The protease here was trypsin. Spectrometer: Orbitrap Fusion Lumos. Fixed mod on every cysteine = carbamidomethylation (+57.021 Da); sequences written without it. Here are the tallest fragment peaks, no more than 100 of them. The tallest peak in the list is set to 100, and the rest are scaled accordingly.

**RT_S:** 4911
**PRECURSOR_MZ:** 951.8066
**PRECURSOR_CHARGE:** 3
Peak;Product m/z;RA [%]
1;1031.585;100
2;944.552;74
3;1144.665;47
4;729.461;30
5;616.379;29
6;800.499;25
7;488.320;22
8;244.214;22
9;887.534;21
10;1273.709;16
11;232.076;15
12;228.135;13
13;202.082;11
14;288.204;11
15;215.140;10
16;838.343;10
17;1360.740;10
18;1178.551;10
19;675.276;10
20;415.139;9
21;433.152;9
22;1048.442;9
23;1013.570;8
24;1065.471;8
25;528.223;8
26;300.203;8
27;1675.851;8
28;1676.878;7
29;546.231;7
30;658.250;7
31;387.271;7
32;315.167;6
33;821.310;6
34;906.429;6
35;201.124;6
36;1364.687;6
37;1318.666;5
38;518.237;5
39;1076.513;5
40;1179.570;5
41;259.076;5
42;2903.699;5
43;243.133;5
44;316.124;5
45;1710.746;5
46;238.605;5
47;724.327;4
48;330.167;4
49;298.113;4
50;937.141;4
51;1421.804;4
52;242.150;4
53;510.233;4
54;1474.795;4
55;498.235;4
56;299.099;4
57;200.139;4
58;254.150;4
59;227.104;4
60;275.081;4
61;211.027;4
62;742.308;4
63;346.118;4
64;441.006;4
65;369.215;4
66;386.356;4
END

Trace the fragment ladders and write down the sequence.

For the precursor at m/z 951.8066 in charge state 3+, the neutral mass is 2852.398 Da.

y series (read from the C-terminus; start 19.018, water plus a proton):
y2 288.204: +269.186 = a gap, perhaps L/I + R
y3 387.271: +99.067 = V
y4 488.320: +101.049 = T
y5 616.379: +128.059 = Q
y6 729.461: +113.082 = L/I
y7 800.499: +71.038 = A
y8 887.534: +87.035 = S
y9 944.552: +57.018 = G
y10 1031.585: +87.033 = S
y11 1144.665: +113.080 = L/I
y12 1273.709: +129.044 = E
y13 1360.740: +87.031 = S
y14 1474.795: +114.055 = N
y16 1675.851: +201.056 = a gap, perhaps N + S
What is left from the last y ion to MH+: 1177.55 = an unread stretch

b ladder (N-terminus first), start = proton (1.007):
b2 232.076: +231.069 = a gap, perhaps A + C(+57.02)
b3 346.118: +114.042 = N
b4 433.152: +87.034 = S
b5 546.231: +113.079 = L/I
b6 675.276: +129.045 = E
b7 838.343: +163.067 = Y
b9 1065.471: +227.128 = a gap, perhaps A + R, or L/I + N, or Q + V
b10 1178.551: +113.080 = L/I

The steps fix [231.069]NSLEY[227.128]L[201.056]NSELSGSALQTV[269.186], where a mass stands for residues that they leave open. L is written for L/I.

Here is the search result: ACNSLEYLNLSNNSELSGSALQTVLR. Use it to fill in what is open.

231.069 = AC(+57.02) (calculated 231.068)
227.128 = LN (calculated 227.127)
201.056 = SN (calculated 201.075)
269.186 = LR (calculated 269.185)
The peptide's calculated mass is 2852.397 Da.

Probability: 99%
Identified fragments:
288.204	y2 +LR
387.271	y3 +V
488.320	y4 +T
616.379	y5 +Q
729.461	y6 +L
800.499	y7 +A
887.534	y8 +S
944.552	y9 +G
1031.585	y10 +S
1144.665	y11 +L
1273.709	y12 +E
1360.740	y13 +S
1474.795	y14 +N
1675.851	y16 +SN
232.076	b2 +AC
346.118	b3 +N
433.152	b4 +S
546.231	b5 +L
675.276	b6 +E
838.343	b7 +Y
1065.471	b9 +LN
1178.551	b10 +L
1013.570	y10-18
415.139	b4-18
528.223	b5-18
658.250	b6-17
821.310	b7-17
1048.442	b9-17
518.237	a5
200.139	int LN-28
201.124	int SL
202.082	int NS
215.140	int LE-28
228.135	int LN
242.150	int LQ
243.133	int LE
275.081	int CN
298.113	int SNN-18
315.167	int NSL
316.124	int SNN
330.167	int SLE